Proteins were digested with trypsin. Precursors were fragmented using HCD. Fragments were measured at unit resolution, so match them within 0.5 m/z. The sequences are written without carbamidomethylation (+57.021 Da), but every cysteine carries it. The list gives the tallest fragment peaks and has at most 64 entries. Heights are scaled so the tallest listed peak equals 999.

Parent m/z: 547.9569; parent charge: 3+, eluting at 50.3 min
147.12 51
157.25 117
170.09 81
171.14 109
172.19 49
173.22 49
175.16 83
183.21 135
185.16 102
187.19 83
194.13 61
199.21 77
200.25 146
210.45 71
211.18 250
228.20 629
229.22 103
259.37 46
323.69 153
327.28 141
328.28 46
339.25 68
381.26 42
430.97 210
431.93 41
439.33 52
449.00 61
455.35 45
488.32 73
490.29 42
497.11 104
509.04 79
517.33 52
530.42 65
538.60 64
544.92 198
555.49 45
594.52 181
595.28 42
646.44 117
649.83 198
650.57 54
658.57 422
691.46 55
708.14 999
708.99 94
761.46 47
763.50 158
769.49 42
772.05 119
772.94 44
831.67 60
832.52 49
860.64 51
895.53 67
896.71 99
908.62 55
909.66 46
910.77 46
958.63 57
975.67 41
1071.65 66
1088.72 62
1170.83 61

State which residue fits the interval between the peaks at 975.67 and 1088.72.
The observed gap, 113.05, agrees with the residue mass of leucine or isoleucine (L/I), 113.08.

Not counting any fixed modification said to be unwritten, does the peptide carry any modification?
Negative.

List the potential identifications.
VQVQVIDVDEGRER
How sure: 99%

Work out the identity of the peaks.
175.16	y1
517.33	y4
259.37	y4++
646.44	y5
323.69	y5++
761.46	y6
381.26	y6++
860.64	y7
430.97	y7++
975.67	y8
488.32	y8++
1088.72	y9
544.92	y9++
594.52	y10++
658.57	y11++
708.14	y12++
772.05	y13++
228.20	b2
327.28	b3
455.35	b4
157.25	y1-H2O
211.18	b2-NH3
200.25	a2

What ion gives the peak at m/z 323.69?
m/z 323.69 is y5++: the last 5 residues (EGRER), charge 2+.

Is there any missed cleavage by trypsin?
1, on the C-terminal side of R12.

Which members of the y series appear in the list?
y1, y4, y5, y6, y7, y8, y9, y10, y11, y12 and y13.